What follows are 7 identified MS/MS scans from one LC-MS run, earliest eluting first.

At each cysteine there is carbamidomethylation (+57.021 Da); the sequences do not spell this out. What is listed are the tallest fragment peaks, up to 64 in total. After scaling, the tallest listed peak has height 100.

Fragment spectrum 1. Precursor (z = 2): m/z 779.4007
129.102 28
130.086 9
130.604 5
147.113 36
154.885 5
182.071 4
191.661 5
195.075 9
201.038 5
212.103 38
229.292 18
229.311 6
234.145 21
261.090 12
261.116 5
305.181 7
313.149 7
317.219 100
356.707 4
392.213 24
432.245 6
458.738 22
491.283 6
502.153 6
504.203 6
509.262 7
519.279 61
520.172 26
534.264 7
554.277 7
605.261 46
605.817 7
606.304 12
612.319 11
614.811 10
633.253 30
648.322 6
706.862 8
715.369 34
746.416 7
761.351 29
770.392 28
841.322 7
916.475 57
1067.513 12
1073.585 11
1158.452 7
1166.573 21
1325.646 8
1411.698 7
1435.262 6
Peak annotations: 147.11 = y1 +K | 234.15 = y2 +S | 305.18 = y3 +A | 392.21 = y4 +S | 491.28 = y5 +V | 715.37 = y16^2 | 1067.51 = b13 | 534.26 = b13^2 | 1166.57 = b14 +V | 1411.70 = b17 +SAS | 129.10 = y1-H2O | 130.09 = y1-NH3 | 706.86 = y16-NH3^2 | 770.39 = precursor-H2O^2 | 313.15 = internal-PAGS
Candidate peptides:
#1 GAPAGSARADAAAVSASK - probable, 90%
Modifications: none
Residues the ladder does not order: G1-A2, P3-A13

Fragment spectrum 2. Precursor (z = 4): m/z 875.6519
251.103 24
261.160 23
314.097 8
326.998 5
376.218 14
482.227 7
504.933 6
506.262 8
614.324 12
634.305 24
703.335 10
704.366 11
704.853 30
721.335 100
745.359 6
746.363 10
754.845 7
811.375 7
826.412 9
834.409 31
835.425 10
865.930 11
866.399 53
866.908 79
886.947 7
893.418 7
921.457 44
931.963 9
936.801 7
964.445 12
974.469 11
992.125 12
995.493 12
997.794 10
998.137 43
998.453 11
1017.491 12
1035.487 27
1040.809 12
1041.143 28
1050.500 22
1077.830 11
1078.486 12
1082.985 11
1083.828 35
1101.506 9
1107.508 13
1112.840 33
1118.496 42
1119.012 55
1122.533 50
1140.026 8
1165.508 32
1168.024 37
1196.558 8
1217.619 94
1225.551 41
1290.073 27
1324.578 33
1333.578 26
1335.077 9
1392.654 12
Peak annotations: 376.22 = y3 +TQK | 634.31 = y5 +EE | 721.34 = y6 +S | 834.41 = y7 +L | 921.46 = y8 +S | 1050.50 = y9 +E | 1165.51 = y10 +D | 1392.65 = y13 +GAV | 995.49 = y18^2 | 1140.03 = y20^2 +CE | 997.79 = y26^3 | 1040.81 = y27^3 +E | 1083.83 = y28^3 +E | 1112.84 = y29^3 +S | 251.10 = b2 +YS | 482.23 = b8^2 | 1082.99 = b18^2 | 1118.50 = b19^2 +A | 1168.02 = b20^2 +V | 1225.55 = b21^2 +D | 1290.07 = b22^2 +E | 1333.58 = b23^2 +S | 703.34 = y6-H2O | 886.95 = y16-H2O^2 | 1324.58 = b23-H2O^2 | 1041.14 = y27^3 isotope
Candidate peptides:
#1 YSEEANRIEECEQAERLGAVDESLSEETQK - confident, 99%
Modifications: only the fixed ones
Residues the ladder does not order: A5-I8, C11-E12, Q13-L17, T28-K30

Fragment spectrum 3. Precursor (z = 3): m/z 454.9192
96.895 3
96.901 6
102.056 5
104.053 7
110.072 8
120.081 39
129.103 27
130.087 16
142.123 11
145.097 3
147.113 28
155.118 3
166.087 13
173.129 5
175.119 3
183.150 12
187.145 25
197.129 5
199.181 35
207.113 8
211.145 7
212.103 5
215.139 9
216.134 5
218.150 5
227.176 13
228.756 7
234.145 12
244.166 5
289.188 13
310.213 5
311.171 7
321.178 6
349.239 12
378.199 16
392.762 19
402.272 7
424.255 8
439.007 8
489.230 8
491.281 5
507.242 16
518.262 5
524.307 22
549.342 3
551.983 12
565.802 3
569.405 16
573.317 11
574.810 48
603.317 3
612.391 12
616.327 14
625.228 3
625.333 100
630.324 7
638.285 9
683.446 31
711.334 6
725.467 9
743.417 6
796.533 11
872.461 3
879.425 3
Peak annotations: 147.11 = y1 +K | 234.15 = y2 +S | 321.18 = y3 +S | 378.20 = y4 +G | 507.24 = y5 +E | 638.29 = y6 +M | 879.43 = y8 +QL | 518.26 = y9^2 +R | 574.81 = y10^2 +L | 625.33 = y11^2 +T | 215.14 = b2 +IT | 725.47 = b6 | 129.10 = y1-H2O | 130.09 = y1-NH3 | 216.13 = y2-H2O | 489.23 = y5-H2O | 565.80 = y10-H2O^2 | 616.33 = y11-H2O^2 | 197.13 = b2-H2O | 310.21 = b3-H2O | 187.15 = a2 | 102.06 = immonium E | 104.05 = immonium M
Candidate peptides:
#1 ITLRQLMEGSSK - confident, 99%
Modifications: none
Residues the ladder does not order: Q5-L6

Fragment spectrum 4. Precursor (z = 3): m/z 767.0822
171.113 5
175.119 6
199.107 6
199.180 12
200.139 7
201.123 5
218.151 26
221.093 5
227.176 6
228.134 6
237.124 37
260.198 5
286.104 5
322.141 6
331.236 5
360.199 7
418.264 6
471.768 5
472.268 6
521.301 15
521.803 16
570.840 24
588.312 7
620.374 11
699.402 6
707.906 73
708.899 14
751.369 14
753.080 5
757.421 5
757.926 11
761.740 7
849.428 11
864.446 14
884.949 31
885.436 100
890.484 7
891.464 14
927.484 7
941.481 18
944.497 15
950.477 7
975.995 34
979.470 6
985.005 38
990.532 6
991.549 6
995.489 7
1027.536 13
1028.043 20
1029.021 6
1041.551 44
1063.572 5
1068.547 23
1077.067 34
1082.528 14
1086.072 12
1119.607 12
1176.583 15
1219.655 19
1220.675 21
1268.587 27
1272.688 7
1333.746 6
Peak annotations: 218.15 = y2 +AK | 331.24 = y3 +L | 418.26 = y4 +S | 707.91 = y13^2 | 227.18 = b2 +LL | 885.44 = b7 | 849.43 = b14^2 | 884.95 = b15^2 +A | 941.48 = b16^2 +L | 985.01 = b17^2 +S | 1041.55 = b18^2 +L | 1077.07 = b19^2 +A | 200.14 = y2-H2O | 201.12 = y2-NH3 | 699.40 = y7-NH3 | 995.49 = b8-H2O | 976.00 = b17-H2O^2 | 1068.55 = b19-NH3^2 | 199.18 = a2
Candidate peptides:
#1 LLEEERDQRLTAENALSLAK - probable, 90%
Modifications: none
Residues the ladder does not order: E3-D7, Q8-N14

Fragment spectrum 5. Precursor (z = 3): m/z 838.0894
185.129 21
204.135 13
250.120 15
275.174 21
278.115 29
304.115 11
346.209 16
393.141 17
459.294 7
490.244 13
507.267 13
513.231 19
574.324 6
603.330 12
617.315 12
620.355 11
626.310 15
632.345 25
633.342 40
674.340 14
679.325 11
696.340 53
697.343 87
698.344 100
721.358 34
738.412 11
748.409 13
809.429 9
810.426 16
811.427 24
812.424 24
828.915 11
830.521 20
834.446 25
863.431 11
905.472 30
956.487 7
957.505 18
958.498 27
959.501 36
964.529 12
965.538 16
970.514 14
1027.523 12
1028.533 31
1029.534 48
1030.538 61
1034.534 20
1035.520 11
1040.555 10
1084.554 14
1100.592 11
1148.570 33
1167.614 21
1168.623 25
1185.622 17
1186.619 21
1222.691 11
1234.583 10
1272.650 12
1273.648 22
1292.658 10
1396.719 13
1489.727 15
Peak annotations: 204.14 = y2 +GK | 275.17 = y3 +A | 346.21 = y4 +A | 459.29 = y5 +L | 574.32 = y6 +D | 721.36 = y7 +M[Oxidation] | 834.45 = y8 +I | 905.47 = y9 +A | 1034.53 = y10 +E | 1148.57 = y11 +N | 507.27 = b4 | 620.36 = b5 +I | 748.41 = b6 +Q | 626.31 = b11^2 | 490.24 = b4-NH3 | 603.33 = b5-NH3 | 1234.58 = b11-NH3 | 674.34 = b12-NH3^2
Candidate peptides:
#1 QHLQIQSSQSNLNEAIM[Oxidation]DLAAGK - confident, 99%
Modifications: oxidation on M17
Residues the ladder does not order: Q1-Q4, S7-N11, G22-K23

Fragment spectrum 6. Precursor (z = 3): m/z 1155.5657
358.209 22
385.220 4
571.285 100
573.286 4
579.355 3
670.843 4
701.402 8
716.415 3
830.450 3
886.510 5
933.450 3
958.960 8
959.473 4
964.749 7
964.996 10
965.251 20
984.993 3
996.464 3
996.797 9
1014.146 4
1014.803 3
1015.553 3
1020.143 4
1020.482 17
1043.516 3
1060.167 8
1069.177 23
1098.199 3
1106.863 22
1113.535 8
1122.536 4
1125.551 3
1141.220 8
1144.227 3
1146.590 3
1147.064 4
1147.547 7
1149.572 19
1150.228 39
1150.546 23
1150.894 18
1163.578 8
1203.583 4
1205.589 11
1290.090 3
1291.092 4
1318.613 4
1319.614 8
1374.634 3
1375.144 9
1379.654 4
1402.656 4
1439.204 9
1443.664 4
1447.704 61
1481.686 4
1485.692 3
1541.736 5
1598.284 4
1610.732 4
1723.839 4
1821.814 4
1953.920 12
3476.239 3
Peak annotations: 579.36 = y5 | 716.42 = y6 +H | 886.51 = y8 +GI | 1015.55 = y9 +E | 1379.65 = y12 +CFG | 1447.70 = y26^2 | 385.22 = b3 +LRD | 571.29 = b5 +AD | 1541.74 = b13 | 1043.52 = b19^2 | 1290.09 = b23^2 | 1318.61 = b24^2 +G | 1375.14 = b25^2 +I | 1443.66 = b26^2 +H | 1439.20 = y26-NH3^2 | 1485.69 = b27-NH3^2 | 1149.57 = precursor-H2O^3
Candidate peptides:
#1 LRDADPILRCEMASTGEVACFGEGIHTAFLK - probable, 90%
Modifications: only the fixed ones
Residues the ladder does not order: L1-D3, A4-D5, P6-A13, S14-A19, C20-G22, T27-K31

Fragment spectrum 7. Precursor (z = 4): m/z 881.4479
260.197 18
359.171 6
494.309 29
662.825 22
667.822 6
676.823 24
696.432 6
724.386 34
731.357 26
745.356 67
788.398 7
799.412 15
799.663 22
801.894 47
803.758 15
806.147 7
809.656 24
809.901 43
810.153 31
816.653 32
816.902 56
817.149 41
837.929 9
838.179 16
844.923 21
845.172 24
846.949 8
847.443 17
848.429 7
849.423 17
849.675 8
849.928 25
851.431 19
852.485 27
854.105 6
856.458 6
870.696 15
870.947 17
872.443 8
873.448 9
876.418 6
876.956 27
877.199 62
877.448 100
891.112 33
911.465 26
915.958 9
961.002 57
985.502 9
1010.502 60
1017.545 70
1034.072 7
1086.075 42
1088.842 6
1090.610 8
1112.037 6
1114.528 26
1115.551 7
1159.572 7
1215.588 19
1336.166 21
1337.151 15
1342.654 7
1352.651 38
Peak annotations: 260.20 = y2 +LK | 494.31 = y4 +PH | 852.49 = y7 +PFN | 846.95 = y15^2 | 911.47 = y16^2 +E | 961.00 = y17^2 +V | 1017.55 = y18^2 +L | 803.76 = y21^3 +THH | 856.46 = b7 | 985.50 = b8 +E | 1114.53 = b9 +E | 1215.59 = b10 +T | 1352.65 = b11 +H | 676.82 = b11^2 | 745.36 = b12^2 +H | 801.89 = b13^2 +L | 851.43 = b14^2 +V | 915.96 = b15^2 +E | 1086.08 = b18^2 +AIR | 724.39 = b18^3 | 848.43 = b22^3 | 1336.17 = b23^2 +Q | 891.11 = b23^3 | 1010.50 = b26^3 +PFN | 837.93 = y15-H2O^2 | 667.82 = b11-H2O^2 | 876.96 = precursor-H2O^4 | 877.20 = precursor-NH3^4 | 359.17 = internal-PFN | 877.45 = precursor-NH3^4 isotope
Candidate peptides:
#1 SLEERIQEETHHLVEAIREEGGQPFNPHLK - probable, 90%
Modifications: none
Residues the ladder does not order: S1-Q7, A16-R18, E19-G22, P24-N26, P27-H28, L29-K30

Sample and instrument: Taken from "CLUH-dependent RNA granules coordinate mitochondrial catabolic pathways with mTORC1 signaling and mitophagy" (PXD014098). Sample source (organism): Mus musculus. Recorded for this sample: material: primary hepatocytes; genotype: liver-specific Cluh knockout. Enzymatic digestion was performed using trypsin. Peptides were fragmented with HCD and the spectra were recorded on Q Exactive.